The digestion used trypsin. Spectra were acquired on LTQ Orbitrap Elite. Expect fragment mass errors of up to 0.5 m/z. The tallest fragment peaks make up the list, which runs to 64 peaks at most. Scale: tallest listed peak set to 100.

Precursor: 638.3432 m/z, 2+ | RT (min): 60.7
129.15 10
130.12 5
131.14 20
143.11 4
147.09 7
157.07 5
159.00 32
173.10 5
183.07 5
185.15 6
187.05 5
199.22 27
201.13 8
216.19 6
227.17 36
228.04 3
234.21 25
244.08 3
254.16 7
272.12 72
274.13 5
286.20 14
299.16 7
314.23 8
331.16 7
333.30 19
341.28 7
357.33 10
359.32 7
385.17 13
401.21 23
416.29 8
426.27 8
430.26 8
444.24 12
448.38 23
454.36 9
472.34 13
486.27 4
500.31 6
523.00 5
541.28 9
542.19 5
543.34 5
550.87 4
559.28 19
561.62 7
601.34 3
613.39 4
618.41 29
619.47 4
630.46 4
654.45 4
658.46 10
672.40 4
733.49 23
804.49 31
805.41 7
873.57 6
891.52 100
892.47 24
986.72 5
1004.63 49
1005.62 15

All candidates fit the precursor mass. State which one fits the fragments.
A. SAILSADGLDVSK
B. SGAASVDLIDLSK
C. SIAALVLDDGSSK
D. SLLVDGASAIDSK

A: SAILSADGLDVSK. Compare the matched b and y ions: 17 for A, 3 for B, 5 for C and 4 for D.

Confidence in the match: 0.99
Identified fragments:
| m/z | ion |
|---|---|
| 147.09 | y1 |
| 234.21 | y2 |
| 333.30 | y3 |
| 448.38 | y4 |
| 618.41 | y6 |
| 733.49 | y7 |
| 804.49 | y8 |
| 891.52 | y9 |
| 1004.63 | y10 |
| 559.28 | y11++ |
| 159.00 | b2 |
| 272.12 | b3 |
| 385.17 | b4 |
| 472.34 | b5 |
| 658.46 | b7 |
| 129.15 | y1-H2O |
| 216.19 | y2-H2O |
| 430.26 | y4-H2O |
| 601.34 | y6-NH3 |
| 873.57 | y9-H2O |
| 254.16 | b3-H2O |
| 454.36 | b5-H2O |
| 131.14 | a2 |
| 357.33 | a4 |
| 630.46 | a7 |
| 619.47 | y6 13C |
| 805.41 | y8 13C |
| 892.47 | y9 13C |
| 1005.62 | y10 13C |